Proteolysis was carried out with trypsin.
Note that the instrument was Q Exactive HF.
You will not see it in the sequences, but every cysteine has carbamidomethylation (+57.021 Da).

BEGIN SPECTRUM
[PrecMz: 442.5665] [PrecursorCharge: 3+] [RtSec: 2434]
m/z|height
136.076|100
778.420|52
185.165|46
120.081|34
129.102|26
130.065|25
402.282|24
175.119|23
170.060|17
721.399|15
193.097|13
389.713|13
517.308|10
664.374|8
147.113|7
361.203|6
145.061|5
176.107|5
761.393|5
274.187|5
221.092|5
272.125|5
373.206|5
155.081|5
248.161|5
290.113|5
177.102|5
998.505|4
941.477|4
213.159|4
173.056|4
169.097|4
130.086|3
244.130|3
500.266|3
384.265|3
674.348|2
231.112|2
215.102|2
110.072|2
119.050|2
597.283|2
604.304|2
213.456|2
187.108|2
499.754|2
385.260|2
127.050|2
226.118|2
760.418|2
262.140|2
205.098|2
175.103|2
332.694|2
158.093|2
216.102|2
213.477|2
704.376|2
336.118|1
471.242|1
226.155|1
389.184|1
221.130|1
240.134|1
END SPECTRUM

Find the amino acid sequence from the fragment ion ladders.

The precursor at m/z 442.5665 with charge 3+ has a neutral mass of 1324.678 Da.

y ladder from the C-terminus, baseline water + proton = 19.018:
y1 175.119: +156.101 = R
y2 274.187: +99.068 = V
y3 402.282: +128.095 = K
y4 517.308: +115.026 = D
y5 664.374: +147.066 = F
y6 721.399: +57.025 = G
y7 778.420: +57.021 = G
y8 941.477: +163.057 = Y
y9 998.505: +57.028 = G
Step from the final y ion to the whole peptide (MH+): 327.18 = a stretch of undetermined residues

That gives <327.18>GYGGFDKVR; these steps do not settle the rest.

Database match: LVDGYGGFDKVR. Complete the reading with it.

Gap 327.18 -> LVD (327.179)
The whole peptide comes to 1324.678 Da, against 1324.678 measured.

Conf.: 99%
Labelled peaks: 120.081: imm. F; 136.076: imm. Y; 145.061: int. DG-CO; 158.093: y1-NH3; 173.056: int. DG; 175.119: y1; 177.102: int. GF-CO; 185.165: a2; 187.108: int. VD-CO; 193.097: int. GY-CO; 205.098: int. GF; 213.159: b2; 215.102: int. VD; 221.092: int. GY; 244.130: int. DK; 272.125: int. VDG; 274.187: y2; 332.694: y5^2; 336.118: int. DGY; 361.203: y6^2; 389.713: y7^2; 402.282: y3; 471.242: y8^2; 499.754: y9^2; 517.308: y4; 664.374: y5; 704.376: y6-NH3; 721.399: y6; 761.393: y7-NH3; 778.420: y7; 941.477: y8; 998.505: y9